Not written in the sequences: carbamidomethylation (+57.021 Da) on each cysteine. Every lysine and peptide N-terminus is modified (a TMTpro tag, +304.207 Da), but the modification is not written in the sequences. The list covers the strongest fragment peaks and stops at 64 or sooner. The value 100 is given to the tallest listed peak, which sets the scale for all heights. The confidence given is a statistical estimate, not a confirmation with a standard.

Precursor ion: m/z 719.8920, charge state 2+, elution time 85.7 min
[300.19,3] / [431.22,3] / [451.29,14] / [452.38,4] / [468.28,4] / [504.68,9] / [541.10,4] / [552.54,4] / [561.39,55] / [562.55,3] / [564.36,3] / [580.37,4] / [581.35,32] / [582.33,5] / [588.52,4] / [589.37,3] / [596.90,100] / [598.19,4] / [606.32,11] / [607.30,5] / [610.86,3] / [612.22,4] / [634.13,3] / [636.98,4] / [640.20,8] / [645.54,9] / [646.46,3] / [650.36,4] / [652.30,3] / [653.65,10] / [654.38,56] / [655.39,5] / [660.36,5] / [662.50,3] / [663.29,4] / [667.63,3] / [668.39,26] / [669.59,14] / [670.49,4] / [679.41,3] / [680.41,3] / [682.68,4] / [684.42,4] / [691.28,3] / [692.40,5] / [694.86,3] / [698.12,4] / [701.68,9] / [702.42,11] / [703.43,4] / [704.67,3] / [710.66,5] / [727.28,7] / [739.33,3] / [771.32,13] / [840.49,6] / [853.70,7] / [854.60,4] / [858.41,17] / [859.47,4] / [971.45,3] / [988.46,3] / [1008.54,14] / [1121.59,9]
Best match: YISPDQLADL [secure]
Molecular formula: C59[13C]7H104N12[15N]2O21
Theoretical neutral mass: 1437.7676 Da
Mass error: +1.3 ppm
Bond coverage: 5 of 9
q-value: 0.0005
Taxon: Homo sapiens
Precursor neutral mass: 1437.769 Da
Specificity: one end was not made by the enzyme
Stretches of unproven order: P4-Q6, A8-L10
Identified fragments:
300.19 y3-H2O
431.22 y4
468.28 b1
581.35 b2
582.33 b2 isotope
650.36 b3-H2O
668.39 b3
771.32 y7
840.49 y8-H2O
858.41 y8
859.47 y8 isotope
971.45 y9
1008.54 b6
1121.59 b7

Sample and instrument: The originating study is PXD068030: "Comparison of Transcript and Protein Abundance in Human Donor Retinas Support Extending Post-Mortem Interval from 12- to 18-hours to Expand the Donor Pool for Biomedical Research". Taxon: Homo sapiens. Sample conditions: material: retina (macular punch inferior to fovea); mixed in multiplex: post-mortem interval 12 h and 18 h, 7 donors; fraction: high pH fraction 21% acetonitrile. The enzyme used for digestion was trypsin. Instrument and fragmentation method: Orbitrap Eclipse, CID. Fragment tolerance: 0.5 m/z.